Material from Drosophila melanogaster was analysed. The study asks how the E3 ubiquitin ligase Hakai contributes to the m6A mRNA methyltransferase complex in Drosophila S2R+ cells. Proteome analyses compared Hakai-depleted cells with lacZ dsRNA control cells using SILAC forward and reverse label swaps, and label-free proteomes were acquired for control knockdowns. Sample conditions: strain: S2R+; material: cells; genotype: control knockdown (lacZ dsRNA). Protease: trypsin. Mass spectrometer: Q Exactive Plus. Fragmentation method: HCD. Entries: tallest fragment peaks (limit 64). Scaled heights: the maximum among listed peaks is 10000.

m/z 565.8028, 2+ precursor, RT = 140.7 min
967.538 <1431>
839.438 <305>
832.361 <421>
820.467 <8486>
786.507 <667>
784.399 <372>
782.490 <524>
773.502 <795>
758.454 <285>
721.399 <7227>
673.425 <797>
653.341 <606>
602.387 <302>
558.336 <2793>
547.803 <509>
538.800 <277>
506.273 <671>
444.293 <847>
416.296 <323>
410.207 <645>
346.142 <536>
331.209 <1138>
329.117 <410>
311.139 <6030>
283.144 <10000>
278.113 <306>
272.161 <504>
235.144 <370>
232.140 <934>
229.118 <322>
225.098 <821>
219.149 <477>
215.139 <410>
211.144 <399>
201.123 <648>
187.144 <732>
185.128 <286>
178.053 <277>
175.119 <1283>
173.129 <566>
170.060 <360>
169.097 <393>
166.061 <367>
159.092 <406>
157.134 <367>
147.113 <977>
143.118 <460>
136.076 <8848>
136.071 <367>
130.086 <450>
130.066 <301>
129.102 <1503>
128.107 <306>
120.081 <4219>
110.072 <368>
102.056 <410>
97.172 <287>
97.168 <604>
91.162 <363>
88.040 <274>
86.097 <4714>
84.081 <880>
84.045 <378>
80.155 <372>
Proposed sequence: YFVYNIVGR (confident)
PTMs: none
Chemical formula: C55H79N13O13
Error: -0.9 ppm
Bond coverage: 8 of 8
Protein: TEP1-F (Tep4, M9PDR0)
Species: Drosophila melanogaster
Observed mass: 1129.591 Da
Residues whose order the peaks leave open: none
Identified fragments:
86.097,imm L/I
120.081,imm F
136.076,imm Y
175.119,y1
232.140,y2
278.113,internal YN
283.144,a2
311.139,b2
331.209,y3
410.207,b3
444.293,y4
558.336,y5
721.399,y6
820.467,y7
967.538,y8